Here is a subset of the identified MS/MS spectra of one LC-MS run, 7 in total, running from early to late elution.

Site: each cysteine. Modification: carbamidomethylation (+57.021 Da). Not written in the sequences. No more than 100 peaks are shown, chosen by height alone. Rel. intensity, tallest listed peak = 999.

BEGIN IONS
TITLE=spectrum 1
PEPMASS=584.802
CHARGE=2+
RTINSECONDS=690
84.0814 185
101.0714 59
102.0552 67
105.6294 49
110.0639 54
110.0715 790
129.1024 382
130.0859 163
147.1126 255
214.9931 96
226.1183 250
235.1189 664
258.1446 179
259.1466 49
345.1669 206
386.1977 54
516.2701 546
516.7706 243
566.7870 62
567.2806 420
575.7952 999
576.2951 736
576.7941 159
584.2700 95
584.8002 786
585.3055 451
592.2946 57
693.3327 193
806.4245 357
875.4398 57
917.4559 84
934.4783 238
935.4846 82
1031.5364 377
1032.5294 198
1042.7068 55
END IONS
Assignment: HPQLTTSQEK
Probability correct: 0.99
Formula: C49H81N15O18
Explained intensity: 89%
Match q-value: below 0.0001
Fragment assignments: 84.0814 -> K-NH3 immonium; 101.0714 -> Q immonium; 102.0552 -> E immonium; 110.0715 -> H immonium; 129.1024 -> y1-H2O; 130.0859 -> y1-NH3; 147.1126 -> y1; 226.1183 -> internal-PQ; 235.1189 -> b2; 258.1446 -> y2-H2O; 259.1466 -> y2-H2O isotope; 345.1669 -> b3-H2O; 386.1977 -> y3-H2O; 516.2701 -> y9^2; 516.7706 -> y9^2 isotope; 575.7952 -> p-H2O^2; 576.2951 -> p-H2O^2 isotope; 576.7941 -> p-H2O^2 2nd isotope; 584.8002 -> p^2; 585.3055 -> p^2 isotope; 592.2946 -> y5; 693.3327 -> y6; 806.4245 -> y7; 875.4398 -> b8-H2O; 917.4559 -> y8-NH3; 934.4783 -> y8; 935.4846 -> y8 isotope; 1031.5364 -> y9

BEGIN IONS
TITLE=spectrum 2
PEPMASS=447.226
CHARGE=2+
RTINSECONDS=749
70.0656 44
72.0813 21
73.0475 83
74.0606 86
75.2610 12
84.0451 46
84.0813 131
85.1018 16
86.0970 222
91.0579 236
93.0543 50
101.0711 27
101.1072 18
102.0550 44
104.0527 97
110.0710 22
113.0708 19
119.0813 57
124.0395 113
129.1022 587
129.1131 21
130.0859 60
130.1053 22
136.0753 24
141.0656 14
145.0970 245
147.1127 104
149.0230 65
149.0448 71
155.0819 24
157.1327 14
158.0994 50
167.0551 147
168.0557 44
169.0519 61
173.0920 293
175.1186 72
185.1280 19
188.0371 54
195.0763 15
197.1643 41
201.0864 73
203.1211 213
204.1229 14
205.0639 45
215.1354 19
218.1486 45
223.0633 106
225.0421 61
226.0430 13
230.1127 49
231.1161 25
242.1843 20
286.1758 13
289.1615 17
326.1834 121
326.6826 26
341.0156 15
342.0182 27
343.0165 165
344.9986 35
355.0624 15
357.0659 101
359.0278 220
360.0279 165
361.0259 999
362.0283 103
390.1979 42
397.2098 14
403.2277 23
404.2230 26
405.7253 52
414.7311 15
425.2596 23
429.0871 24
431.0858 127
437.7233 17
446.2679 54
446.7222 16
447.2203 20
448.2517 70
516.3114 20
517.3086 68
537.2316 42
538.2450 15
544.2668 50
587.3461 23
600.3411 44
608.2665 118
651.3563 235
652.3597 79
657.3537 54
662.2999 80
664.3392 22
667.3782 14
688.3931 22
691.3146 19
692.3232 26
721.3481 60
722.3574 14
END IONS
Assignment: TALAM(+15.99)GADK
Probability correct: 0.90
Formula: C36H64N10O14S
Explained intensity: 30%
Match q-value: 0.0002
Fragment assignments: 74.0606 -> a1; 84.0813 -> K-NH3 immonium; 86.0970 -> L/I immonium; 101.1072 -> K immonium; 104.0527 -> M immonium; 129.1022 -> y1-H2O; 130.0859 -> y1-NH3; 130.1053 -> y1-H2O isotope; 145.0970 -> a2; 147.1127 -> y1; 155.0819 -> b2-H2O; 173.0920 -> b2; 286.1758 -> b3; 390.1979 -> y4; 447.2203 -> p^2; 537.2316 -> y5; 608.2665 -> y6; 657.3537 -> y7-CH4SO; 721.3481 -> y7; 722.3574 -> y7 isotope
Probable co-eluting peptide: GM(+15.99)TALGAQK, 2+, precursor 446.73. Ions: 205.0639 -> b2; 403.2277 -> y4; 516.3114 -> y5; 587.3461 -> y6; 688.3931 -> y7

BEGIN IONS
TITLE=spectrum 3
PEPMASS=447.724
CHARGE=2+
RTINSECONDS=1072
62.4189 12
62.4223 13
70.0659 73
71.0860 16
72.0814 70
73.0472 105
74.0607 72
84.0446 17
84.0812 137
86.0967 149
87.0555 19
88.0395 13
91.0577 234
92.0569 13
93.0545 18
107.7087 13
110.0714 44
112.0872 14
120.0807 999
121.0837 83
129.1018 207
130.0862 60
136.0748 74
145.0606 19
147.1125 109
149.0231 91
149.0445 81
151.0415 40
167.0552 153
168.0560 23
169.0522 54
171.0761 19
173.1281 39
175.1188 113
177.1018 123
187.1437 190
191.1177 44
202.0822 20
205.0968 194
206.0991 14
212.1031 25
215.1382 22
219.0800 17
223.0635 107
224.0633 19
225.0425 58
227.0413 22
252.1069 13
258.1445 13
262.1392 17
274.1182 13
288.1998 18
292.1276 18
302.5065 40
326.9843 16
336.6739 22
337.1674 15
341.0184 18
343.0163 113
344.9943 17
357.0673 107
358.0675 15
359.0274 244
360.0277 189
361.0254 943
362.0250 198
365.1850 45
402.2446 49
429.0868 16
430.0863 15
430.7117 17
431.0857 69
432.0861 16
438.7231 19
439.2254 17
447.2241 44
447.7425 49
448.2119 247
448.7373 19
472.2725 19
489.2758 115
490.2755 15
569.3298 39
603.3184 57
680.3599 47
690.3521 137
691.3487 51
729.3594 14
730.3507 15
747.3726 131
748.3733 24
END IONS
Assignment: FGSNSNIR
Probability correct: 0.99
Formula: C37H59N13O13
Explained intensity: 33%
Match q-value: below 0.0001
Fragment assignments: 86.0967 -> L/I immonium; 87.0555 -> N immonium; 112.0872 -> R-NH3 immonium; 120.0807 -> F immonium; 121.0837 -> F immonium isotope; 175.1188 -> y1; 177.1018 -> a2; 205.0968 -> b2; 206.0991 -> b2 isotope; 274.1182 -> b3-H2O; 288.1998 -> y2; 292.1276 -> b3; 336.6739 -> y6-H2O^2; 337.1674 -> y6-NH3^2; 365.1850 -> y7-H2O^2; 402.2446 -> y3; 438.7231 -> p-H2O^2; 439.2254 -> p-H2O^2 isotope; 489.2758 -> y4; 490.2755 -> y4 isotope; 603.3184 -> y5; 690.3521 -> y6; 729.3594 -> y7-H2O; 730.3507 -> y7-NH3; 747.3726 -> y7; 748.3733 -> y7 isotope

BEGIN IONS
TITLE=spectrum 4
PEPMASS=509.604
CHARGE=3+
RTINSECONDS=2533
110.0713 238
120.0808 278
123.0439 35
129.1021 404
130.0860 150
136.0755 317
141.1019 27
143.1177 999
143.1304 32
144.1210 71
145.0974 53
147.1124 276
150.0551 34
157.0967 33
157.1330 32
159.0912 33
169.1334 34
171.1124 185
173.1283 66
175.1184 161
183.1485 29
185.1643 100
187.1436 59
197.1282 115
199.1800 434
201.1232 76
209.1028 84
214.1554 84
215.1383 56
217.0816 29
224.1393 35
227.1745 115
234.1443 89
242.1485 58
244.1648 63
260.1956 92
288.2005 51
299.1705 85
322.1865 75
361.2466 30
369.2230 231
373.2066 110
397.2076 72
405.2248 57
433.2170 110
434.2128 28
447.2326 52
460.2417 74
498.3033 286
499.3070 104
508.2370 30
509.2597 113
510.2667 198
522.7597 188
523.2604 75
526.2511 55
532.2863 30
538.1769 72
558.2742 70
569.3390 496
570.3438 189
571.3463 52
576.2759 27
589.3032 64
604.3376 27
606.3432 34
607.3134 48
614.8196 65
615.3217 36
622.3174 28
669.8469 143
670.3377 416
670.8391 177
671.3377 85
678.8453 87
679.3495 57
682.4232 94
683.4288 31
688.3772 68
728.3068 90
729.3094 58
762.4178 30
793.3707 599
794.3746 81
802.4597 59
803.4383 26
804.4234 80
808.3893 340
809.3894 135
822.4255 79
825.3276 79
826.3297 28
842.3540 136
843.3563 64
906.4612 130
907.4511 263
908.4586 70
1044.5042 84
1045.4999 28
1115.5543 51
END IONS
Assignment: GIQLAHVGECTTLK
Probability correct: 0.99
Formula: C65H111N19O21S
Explained intensity: 42%
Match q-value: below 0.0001
Fragment assignments: 110.0713 -> H immonium; 129.1021 -> y1-H2O; 130.0860 -> y1-NH3; 143.1177 -> a2; 144.1210 -> a2 isotope; 147.1124 -> y1; 171.1124 -> b2; 260.1956 -> y2; 299.1705 -> b3; 322.1865 -> internal-LAH; 361.2466 -> y3; 522.7597 -> y9^2; 523.2604 -> y9^2 isotope; 558.2742 -> y10^2; 614.8196 -> y11^2; 615.3217 -> y11^2 isotope; 622.3174 -> y5; 669.8469 -> y12-H2O^2; 670.3377 -> y12-NH3^2; 670.8391 -> y12-NH3^2 isotope; 671.3377 -> y12-NH3^2 2nd isotope; 678.8453 -> y12^2; 679.3495 -> y12^2 isotope; 808.3893 -> y7; 809.3894 -> y7 isotope; 907.4511 -> y8; 908.4586 -> y8 isotope; 1044.5042 -> y9; 1045.4999 -> y9 isotope; 1115.5543 -> y10

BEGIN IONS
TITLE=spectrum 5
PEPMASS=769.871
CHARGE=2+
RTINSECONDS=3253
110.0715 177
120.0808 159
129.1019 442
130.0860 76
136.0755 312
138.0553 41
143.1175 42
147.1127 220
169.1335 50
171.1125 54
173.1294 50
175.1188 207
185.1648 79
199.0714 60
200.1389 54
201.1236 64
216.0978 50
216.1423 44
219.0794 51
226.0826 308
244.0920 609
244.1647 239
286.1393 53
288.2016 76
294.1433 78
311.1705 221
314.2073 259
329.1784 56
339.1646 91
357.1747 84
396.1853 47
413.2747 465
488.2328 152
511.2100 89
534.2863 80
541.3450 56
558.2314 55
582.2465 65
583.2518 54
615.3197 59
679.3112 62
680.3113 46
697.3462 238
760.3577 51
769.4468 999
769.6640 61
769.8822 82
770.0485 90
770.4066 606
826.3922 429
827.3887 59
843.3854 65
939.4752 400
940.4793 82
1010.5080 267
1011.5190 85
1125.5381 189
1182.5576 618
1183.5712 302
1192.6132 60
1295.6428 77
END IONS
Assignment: ENIGDALEYNSSVK
Probability correct: 0.99
Formula: C65H103N17O26
Explained intensity: 53%
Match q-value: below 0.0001
Fragment assignments: 129.1019 -> y1-H2O; 130.0860 -> y1-NH3; 136.0755 -> Y immonium; 143.1175 -> internal-IG-CO; 147.1127 -> y1; 171.1125 -> internal-IG; 216.0978 -> a2; 226.0826 -> b2-H2O; 244.0920 -> b2; 286.1393 -> internal-IGD; 329.1784 -> a3; 339.1646 -> b3-H2O; 357.1747 -> b3; 396.1853 -> b4-H2O; 511.2100 -> b5-H2O; 534.2863 -> y5; 582.2465 -> b6-H2O; 697.3462 -> y6; 826.3922 -> y7; 827.3887 -> y7 isotope; 939.4752 -> y8; 940.4793 -> y8 isotope; 1010.5080 -> y9; 1011.5190 -> y9 isotope; 1125.5381 -> y10; 1182.5576 -> y11; 1183.5712 -> y11 isotope; 1295.6428 -> y12

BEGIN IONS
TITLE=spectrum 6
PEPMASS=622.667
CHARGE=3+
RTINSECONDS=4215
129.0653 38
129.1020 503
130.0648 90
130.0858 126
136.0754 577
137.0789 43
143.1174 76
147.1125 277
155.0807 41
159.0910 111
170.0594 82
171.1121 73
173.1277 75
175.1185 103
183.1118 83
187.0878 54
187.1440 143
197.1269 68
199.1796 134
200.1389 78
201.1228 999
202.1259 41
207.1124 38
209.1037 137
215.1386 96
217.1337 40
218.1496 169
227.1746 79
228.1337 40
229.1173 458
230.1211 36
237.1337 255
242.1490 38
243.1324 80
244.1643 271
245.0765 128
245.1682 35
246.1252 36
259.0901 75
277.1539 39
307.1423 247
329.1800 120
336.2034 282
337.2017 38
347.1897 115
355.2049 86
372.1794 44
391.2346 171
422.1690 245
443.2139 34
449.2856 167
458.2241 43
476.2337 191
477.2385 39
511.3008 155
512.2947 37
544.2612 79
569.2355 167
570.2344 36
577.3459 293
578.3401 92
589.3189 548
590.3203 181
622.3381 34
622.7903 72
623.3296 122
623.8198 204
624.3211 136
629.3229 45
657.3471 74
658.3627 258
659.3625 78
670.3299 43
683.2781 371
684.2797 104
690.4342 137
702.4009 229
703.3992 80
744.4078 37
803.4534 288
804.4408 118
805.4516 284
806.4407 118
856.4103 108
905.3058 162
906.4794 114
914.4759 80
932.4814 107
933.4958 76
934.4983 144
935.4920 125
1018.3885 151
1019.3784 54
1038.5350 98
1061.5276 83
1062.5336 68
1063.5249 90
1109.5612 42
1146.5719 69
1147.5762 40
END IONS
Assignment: VHVLQLDEETILEEAK
Probability correct: 0.99
Formula: C82H136N20O29
Explained intensity: 55%
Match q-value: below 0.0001
Fragment assignments: 129.1020 -> y1-H2O; 130.0858 -> y1-NH3; 147.1125 -> y1; 187.1440 -> internal-TI-CO; 197.1269 -> internal-TI-H2O; 199.1796 -> internal-IL-CO; 200.1389 -> y2-H2O; 201.1228 -> y2-NH3; 202.1259 -> y2-NH3 isotope; 215.1386 -> internal-TI; 218.1496 -> y2; 227.1746 -> internal-IL; 229.1173 -> internal-LD; 230.1211 -> internal-LD isotope; 237.1337 -> b2; 242.1490 -> internal-LQ; 243.1324 -> internal-LE; 245.0765 -> internal-DE; 259.0901 -> internal-EE; 329.1800 -> y3-H2O; 336.2034 -> b3; 337.2017 -> b6-NH3^2; 347.1897 -> y3; 443.2139 -> internal-LEEA; 449.2856 -> b4; 458.2241 -> y4-H2O; 476.2337 -> y4; 477.2385 -> y4 isotope; 577.3459 -> b5; 589.3189 -> y5; 590.3203 -> y5 isotope; 690.4342 -> b6; 702.4009 -> y6; 703.3992 -> y6 isotope; 803.4534 -> y7; 805.4516 -> b7; 914.4759 -> y8-H2O; 932.4814 -> y8; 933.4958 -> p^2; 934.4983 -> b8; 1061.5276 -> y9; 1062.5336 -> y9 isotope; 1063.5249 -> b9; 1146.5719 -> b10-H2O; 1147.5762 -> b10-H2O isotope

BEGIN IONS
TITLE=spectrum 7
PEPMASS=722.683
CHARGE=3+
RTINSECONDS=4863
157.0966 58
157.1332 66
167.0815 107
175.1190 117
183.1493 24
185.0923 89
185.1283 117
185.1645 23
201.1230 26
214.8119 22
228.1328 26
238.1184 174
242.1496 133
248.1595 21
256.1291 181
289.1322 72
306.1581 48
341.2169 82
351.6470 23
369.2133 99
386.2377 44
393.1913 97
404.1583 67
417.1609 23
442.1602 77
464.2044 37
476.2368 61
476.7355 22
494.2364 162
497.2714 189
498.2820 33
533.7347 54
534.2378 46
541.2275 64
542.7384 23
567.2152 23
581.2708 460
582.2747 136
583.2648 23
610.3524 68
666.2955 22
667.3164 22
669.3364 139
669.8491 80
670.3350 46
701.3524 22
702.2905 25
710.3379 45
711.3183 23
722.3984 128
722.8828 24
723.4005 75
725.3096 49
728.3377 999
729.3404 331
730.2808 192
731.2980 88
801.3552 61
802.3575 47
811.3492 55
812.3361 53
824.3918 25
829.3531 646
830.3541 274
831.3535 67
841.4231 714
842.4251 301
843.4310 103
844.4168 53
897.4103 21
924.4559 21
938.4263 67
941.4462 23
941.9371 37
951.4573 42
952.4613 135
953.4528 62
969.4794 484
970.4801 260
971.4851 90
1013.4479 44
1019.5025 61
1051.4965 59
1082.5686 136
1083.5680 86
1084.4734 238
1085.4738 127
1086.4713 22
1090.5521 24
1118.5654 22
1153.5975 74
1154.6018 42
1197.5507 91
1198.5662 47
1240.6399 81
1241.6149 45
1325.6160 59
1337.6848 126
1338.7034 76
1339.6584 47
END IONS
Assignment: CKDYYVPSALQLFSTSMR
Probability correct: 0.99
Formula: C96H148N24O29S2
Explained intensity: 85%
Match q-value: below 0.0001
Fragment assignments: 157.0966 -> internal-PS-CO; 157.1332 -> internal-AL-CO; 167.0815 -> internal-PS-H2O; 175.1190 -> y1; 185.0923 -> internal-PS; 185.1283 -> internal-AL; 238.1184 -> internal-PSA-H2O; 242.1496 -> internal-LQ; 256.1291 -> internal-PSA; 289.1322 -> b2; 306.1581 -> y2; 369.2133 -> internal-PSAL; 393.1913 -> y3; 404.1583 -> b3; 442.1602 -> internal-DYY; 476.2368 -> y8-H2O^2; 476.7355 -> y8-H2O^2 isotope; 494.2364 -> y4; 497.2714 -> internal-PSALQ; 533.7347 -> b9-H2O^2; 534.2378 -> b9-H2O^2 isotope; 541.2275 -> internal-DYYV; 542.7384 -> b9^2; 567.2152 -> b4; 581.2708 -> y5; 582.2747 -> y5 isotope; 610.3524 -> internal-PSALQL; 669.3364 -> y12^2; 702.2905 -> a5; 710.3379 -> y6-H2O; 711.3183 -> y6-NH3; 728.3377 -> y6; 729.3404 -> y6 isotope; 730.2808 -> b5; 801.3552 -> a6; 802.3575 -> a6 isotope; 811.3492 -> b6-H2O; 812.3361 -> b6-NH3; 824.3918 -> y7-NH3; 829.3531 -> b6; 830.3541 -> b6 isotope; 831.3535 -> b6 2nd isotope; 841.4231 -> y7; 842.4251 -> y7 isotope; 843.4310 -> y7 2nd isotope; 951.4573 -> y8-H2O; 952.4613 -> y8-NH3; 969.4794 -> y8; 970.4801 -> y8 isotope; 971.4851 -> y8 2nd isotope; 1013.4479 -> b8; 1082.5686 -> y9; 1083.5680 -> y9 isotope; 1084.4734 -> b9; 1085.4738 -> b9 isotope; 1086.4713 -> b9 2nd isotope; 1153.5975 -> y10; 1154.6018 -> y10 isotope; 1197.5507 -> b10; 1240.6399 -> y11; 1325.6160 -> b11; 1337.6848 -> y12

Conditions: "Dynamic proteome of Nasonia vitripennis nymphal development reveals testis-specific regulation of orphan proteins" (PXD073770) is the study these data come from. The biological material was derived from Nasonia vitripennis. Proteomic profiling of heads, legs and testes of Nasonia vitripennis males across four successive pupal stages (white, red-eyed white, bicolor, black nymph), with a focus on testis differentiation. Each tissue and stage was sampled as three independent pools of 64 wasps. Tissues crushed in liquid nitrogen, lysed in PBS with 0.1% SDS and protease inhibitors; 15 µg short-run SDS-PAGE, single band in-gel reduced, alkylated, trypsin-digested; label-free nanoLC-MS/MS on Q Exactive HF. Digestion of the proteins employed trypsin. Source instrument: Q Exactive HF.